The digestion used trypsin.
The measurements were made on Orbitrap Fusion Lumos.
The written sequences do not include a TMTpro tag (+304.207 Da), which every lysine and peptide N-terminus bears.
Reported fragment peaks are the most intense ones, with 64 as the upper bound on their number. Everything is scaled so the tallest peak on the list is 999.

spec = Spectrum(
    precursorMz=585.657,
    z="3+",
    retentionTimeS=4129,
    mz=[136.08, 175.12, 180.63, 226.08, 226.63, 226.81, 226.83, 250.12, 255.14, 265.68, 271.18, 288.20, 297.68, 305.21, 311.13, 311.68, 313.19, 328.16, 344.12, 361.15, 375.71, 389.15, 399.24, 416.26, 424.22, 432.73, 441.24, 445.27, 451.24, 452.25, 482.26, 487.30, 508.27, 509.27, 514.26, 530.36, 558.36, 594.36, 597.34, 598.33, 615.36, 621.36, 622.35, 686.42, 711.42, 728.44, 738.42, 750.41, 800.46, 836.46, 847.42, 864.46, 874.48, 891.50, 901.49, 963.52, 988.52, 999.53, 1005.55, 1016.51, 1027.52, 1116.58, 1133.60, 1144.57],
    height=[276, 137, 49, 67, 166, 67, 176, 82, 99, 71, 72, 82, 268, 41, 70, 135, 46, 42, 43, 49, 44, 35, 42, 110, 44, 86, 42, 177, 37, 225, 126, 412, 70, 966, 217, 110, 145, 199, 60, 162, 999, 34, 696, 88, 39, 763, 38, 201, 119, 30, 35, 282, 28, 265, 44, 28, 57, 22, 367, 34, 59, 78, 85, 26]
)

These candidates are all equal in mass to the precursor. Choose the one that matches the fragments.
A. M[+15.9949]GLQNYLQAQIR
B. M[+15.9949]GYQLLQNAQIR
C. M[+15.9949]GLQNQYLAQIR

A, that is, M[+15.9949]GLQNYLQAQIR. Tally of matched b and y ions: 15 for A, 6 for B and 12 for C.

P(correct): 99%
Assignments: 175.12 y(1)+, 288.20 y(2)+, 416.26 y(3)+, 487.30 y(4)+, 615.36 y(5)+, 728.44 y(6)+, 891.50 y(7)+, 1005.55 y(8)+, 1133.60 y(9)+, 452.25 b(1)+, 509.27 b(2)+, 622.35 b(3)+, 750.41 b(4)+, 864.46 b(5)+, 1027.52 b(6)+, 271.18 y(2)-NH3+, 399.24 y(3)-NH3+, 598.33 y(5)-NH3+, 711.42 y(6)-NH3+, 874.48 y(7)-NH3+, 988.52 y(8)-NH3+, 1116.58 y(9)-NH3+, 445.27 b(2)-CH4SO+, 558.36 b(3)-CH4SO+, 686.42 b(4)-CH4SO+, 800.46 b(5)-CH4SO+, 847.42 b(5)-NH3+, 963.52 b(6)-CH4SO+, 594.36 a(3)+, 836.46 a(5)+, 313.19 internal LQA, 328.16 internal QAQ, 441.24 internal LQAQ, 136.08 imm Y, 305.21 intact tag